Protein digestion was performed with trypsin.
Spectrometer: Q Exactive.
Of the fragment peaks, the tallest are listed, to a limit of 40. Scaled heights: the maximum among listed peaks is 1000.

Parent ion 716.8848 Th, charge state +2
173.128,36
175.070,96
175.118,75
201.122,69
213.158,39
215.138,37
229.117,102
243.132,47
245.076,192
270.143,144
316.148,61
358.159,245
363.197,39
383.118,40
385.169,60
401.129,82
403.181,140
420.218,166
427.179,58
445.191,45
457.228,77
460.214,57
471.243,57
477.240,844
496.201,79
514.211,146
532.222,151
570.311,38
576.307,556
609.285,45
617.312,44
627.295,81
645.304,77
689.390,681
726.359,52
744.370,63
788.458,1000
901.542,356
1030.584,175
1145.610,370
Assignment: SCVNQIVLVGGSTR
Est. probability: 0.65
Other possibilities: SCVNQVILVGGSTR [0.10]
The order of two neighbouring residues is in doubt.
Identified fragments, taking the likeliest candidate:
* 788.458 = y_8
* 477.240 = y_5
* 689.390 = y_7
* 576.307 = y_6
* 901.542 = y_9
* 420.218 = y_4
* 627.295 = b_6-H2O
* 645.304 = b_6
* 175.118 = y_1
* 744.370 = b_7
* 460.214 = y_5-NH3
* 726.359 = b_7-H2O
* 213.158 = internal-IV
* 363.197 = y_3